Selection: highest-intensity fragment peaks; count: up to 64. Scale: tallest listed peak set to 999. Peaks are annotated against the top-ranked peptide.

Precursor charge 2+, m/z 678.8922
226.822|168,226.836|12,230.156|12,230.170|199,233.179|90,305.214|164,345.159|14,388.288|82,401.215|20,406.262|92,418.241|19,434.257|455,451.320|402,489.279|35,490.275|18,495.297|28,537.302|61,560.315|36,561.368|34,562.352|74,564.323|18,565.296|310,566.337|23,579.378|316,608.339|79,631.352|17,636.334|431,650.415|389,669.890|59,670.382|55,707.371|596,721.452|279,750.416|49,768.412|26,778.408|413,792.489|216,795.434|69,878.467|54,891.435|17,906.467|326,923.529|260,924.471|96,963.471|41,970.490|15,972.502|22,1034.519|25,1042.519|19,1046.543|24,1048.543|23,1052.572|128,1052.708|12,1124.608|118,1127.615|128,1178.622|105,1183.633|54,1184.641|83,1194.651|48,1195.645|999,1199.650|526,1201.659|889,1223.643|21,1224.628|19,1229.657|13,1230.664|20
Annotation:
707.371  b(4)
434.257  b(1)
636.334  b(3)
778.408  b(5)
451.320  y(1)
650.415  y(3)
906.467  b(6)
579.378  y(2)
565.296  b(2)
721.452  y(4)
923.529  y(6)
792.489  y(5)
305.214  whole tag
406.262  a(1)
608.339  a(3)
562.352  y(2)-NH3
537.302  a(2)
669.890  prec-H2O 2+
670.382  prec-NH3 2+
878.467  a(6)
750.416  a(5)
561.368  y(2)-H2O
345.159  MAAA internal
Ranking: {"(tmtpro)-EMAAAQK(tmtpro)": "secure, 99%"}
Modifications: a TMTpro tag on the N-terminus and a TMTpro tag on K7; Molecular formula: C46[13C]14H103N11[15N]4O17S; Matched intensity: 54%; Cleavages seen: 6 of 6; Order not fixed by the main ion series: none

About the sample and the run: The digesting enzyme was trypsin. For these measurements the instrument was Orbitrap Fusion Lumos.